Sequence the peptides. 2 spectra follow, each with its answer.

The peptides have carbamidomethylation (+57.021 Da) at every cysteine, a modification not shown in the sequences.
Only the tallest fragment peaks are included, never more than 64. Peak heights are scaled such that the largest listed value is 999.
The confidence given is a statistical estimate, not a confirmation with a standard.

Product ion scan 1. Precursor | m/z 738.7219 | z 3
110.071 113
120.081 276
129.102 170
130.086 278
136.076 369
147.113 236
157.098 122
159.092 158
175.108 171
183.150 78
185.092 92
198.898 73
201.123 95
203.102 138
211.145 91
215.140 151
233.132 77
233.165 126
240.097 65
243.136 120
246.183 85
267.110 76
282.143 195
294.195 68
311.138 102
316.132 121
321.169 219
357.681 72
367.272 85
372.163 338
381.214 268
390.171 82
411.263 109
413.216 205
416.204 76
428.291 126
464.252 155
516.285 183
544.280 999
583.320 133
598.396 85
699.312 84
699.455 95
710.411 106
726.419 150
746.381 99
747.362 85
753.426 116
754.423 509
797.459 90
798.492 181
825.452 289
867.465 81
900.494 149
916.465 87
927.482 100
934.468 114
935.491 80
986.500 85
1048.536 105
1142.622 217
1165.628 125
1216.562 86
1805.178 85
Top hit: ELM[Oxidation]LEQAQILEFGLAVHEK (confidence 90%)
Cleavages seen: 8 of 18; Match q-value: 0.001
Fragment annotation: 110.07 Imm-H, 120.08 Imm-F, 129.10 y1-18, 130.09 y1-17, 147.11 y1, 215.14 a2, 243.14 b2, 372.16 b3-18, 390.17 b3, 413.22 y3, 583.32 y5, 753.43 y7, 900.49 y8, 1142.62 y10

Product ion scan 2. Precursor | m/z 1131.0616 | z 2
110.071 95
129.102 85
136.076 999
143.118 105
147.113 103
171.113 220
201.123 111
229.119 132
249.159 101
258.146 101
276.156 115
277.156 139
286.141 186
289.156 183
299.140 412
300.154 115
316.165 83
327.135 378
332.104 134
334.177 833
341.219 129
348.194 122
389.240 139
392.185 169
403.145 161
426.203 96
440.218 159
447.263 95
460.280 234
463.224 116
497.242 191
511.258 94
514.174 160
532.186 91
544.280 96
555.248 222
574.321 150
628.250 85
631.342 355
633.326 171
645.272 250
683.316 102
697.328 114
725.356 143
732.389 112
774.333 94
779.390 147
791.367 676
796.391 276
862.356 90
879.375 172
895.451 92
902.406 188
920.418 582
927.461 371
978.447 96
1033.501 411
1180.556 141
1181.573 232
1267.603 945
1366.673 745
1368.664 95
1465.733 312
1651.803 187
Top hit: AVYYLDAVVSFIECGNALEK (confidence 99%)
Cleavages seen: 17 of 19; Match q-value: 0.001
Fragment annotation: 129.10 y1-18, 136.08 Imm-Y, 143.12 a2, 147.11 y1, 171.11 b2, 201.12 int. LD-28, 229.12 int. LD, 249.16 int. YL-28, 258.15 y2-18, 276.16 y2, 277.16 int. YL, 286.14 int. DAV, 299.14 int. YY-28, 300.15 int. LDA, 316.17 b3-18, 327.14 int. YY, 332.10 int. CGN, 334.18 b3, 348.19 int. SFI, 389.24 y3, 392.19 int. YLD, 426.20 int. VYY, 440.22 int. YYL, 447.26 int. VSFI, 460.28 y4, 463.22 int. YLDA, 497.24 b4, 555.25 int. YYLD, 574.32 y5, 631.34 y6, 725.36 b6, 791.37 y7, 796.39 b7, 895.45 b8, 902.41 y8-18, 920.42 y8, 1033.50 y9, 1267.60 y11, 1366.67 y12, 1465.73 y13, 1651.80 y15

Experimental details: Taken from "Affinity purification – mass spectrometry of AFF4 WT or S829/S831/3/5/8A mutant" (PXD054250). The sample is from Homo sapiens. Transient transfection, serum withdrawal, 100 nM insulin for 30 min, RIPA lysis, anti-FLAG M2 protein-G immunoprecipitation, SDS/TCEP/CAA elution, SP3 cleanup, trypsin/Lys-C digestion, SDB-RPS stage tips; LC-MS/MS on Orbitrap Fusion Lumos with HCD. The proteins had been digested by trypsin. Instrument for these spectra: Orbitrap Fusion Lumos. Peaks come from MaxQuant's processed lists, in which most multiply charged fragments are given as 1+.